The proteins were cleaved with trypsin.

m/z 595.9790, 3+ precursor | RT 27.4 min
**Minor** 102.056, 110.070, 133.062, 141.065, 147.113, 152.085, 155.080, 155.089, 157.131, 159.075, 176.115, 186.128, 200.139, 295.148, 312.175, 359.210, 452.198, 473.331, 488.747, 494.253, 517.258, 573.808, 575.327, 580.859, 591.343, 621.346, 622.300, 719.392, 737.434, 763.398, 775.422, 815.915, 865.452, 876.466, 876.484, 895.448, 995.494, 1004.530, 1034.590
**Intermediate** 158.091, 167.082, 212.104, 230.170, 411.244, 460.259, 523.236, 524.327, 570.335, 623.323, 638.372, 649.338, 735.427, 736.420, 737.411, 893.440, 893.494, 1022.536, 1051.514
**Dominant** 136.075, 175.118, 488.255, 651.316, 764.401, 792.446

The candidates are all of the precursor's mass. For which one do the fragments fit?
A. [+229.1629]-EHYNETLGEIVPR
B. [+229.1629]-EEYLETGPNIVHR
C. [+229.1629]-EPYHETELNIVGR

[+229.1629]-EEYLETGPNIVHR, listed as B. Series b and y, matched ions: 2 for A, 15 for B and 2 for C.

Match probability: 99%
Peak annotations:
102.056,imm. E
110.070,imm. H
136.075,imm. Y
141.065,TG-H2O internal
155.080,GP internal
158.091,y1-NH3
159.075,TG internal
175.118,y1
212.104,PN internal
230.170,cleaved tag
295.148,y2-NH3
312.175,y2
359.210,b1
411.244,y3
460.259,a2
488.255,b2
524.327,y4
621.346,y5-NH3
623.323,a3
638.372,y5
651.316,b3
735.427,y6
764.401,b4
775.422,y7-NH3
792.446,y7
865.452,a5
876.466,y8-NH3
893.440,b5
893.494,y8
1004.530,y9-H2O
1022.536,y9
1051.514,b7